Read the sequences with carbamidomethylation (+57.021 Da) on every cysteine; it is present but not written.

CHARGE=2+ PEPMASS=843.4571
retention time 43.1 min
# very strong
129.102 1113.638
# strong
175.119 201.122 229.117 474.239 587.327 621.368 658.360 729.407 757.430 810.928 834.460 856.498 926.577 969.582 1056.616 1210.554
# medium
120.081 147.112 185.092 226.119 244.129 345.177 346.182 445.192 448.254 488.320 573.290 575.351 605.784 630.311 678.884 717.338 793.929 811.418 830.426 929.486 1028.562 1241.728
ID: VETDKGSLVVAIQGNR, 90%
Elemental formula: C71H124N22O25
Calculated monoisotopic mass: 1684.9108 Da
Intensity explained: 71%
Cleavages seen: 14 of 15
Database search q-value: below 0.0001
Measured neutral mass: 1684.900 Da
Order not fixed by the main ion series: G14-N15
Matched peaks: 175.119 y1, 201.122 a2, 229.117 b2, 244.129 int(DK), 345.177 int(TDK), 346.182 y3, 445.192 b4, 474.239 y4, 573.290 b5, 587.327 y5, 621.368 y12++, 630.311 b6, 658.360 y6, 678.884 y13++, 717.338 b7, 729.407 y14++, 757.430 y7, 793.929 y15++, 830.426 b8, 834.460 p-H2O++, 856.498 y8, 929.486 b9, 969.582 y9, 1028.562 b10, 1056.616 y10, 1113.638 y11, 1241.728 y12

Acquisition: The sample material stems from Nasonia vitripennis. Cleavage enzyme: trypsin. Data were collected on Q Exactive HF.